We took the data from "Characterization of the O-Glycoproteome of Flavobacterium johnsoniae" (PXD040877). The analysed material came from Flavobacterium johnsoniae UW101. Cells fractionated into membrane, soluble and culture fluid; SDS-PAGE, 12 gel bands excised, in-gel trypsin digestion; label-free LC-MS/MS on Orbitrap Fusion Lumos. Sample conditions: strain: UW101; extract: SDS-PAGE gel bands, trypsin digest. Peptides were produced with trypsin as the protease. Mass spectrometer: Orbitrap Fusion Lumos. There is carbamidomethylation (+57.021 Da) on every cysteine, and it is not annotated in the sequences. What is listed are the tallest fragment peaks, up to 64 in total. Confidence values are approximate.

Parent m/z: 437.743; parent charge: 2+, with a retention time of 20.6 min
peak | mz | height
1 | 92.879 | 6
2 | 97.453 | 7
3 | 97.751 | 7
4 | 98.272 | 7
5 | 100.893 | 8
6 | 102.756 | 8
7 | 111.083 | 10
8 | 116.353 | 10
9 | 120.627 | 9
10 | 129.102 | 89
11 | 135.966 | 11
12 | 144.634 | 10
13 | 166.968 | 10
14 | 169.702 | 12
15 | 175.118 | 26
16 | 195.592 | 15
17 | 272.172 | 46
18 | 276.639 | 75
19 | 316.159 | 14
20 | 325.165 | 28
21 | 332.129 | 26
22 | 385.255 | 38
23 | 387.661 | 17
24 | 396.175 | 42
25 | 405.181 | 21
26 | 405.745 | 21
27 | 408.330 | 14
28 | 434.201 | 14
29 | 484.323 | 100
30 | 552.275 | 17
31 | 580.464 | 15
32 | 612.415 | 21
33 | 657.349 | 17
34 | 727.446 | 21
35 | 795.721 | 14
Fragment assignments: 175.118 -> y1, 272.172 -> y2, 385.255 -> y3, 484.323 -> y4, 612.415 -> y5, 727.446 -> y6, 405.745 -> precursor-CH4SO 2+
Candidate sequences:
* M[Oxidation]DKVIPR	99%
Theoretical neutral mass: 873.4742 Da
Intensity explained: 34%
Bond coverage: 6 of 6
Protein: Efflux transporter, RND family, MFP subunit (Fjoh_1331, A5FKA3)
Protein positions: 1-7
Measured neutral mass: 873.471 Da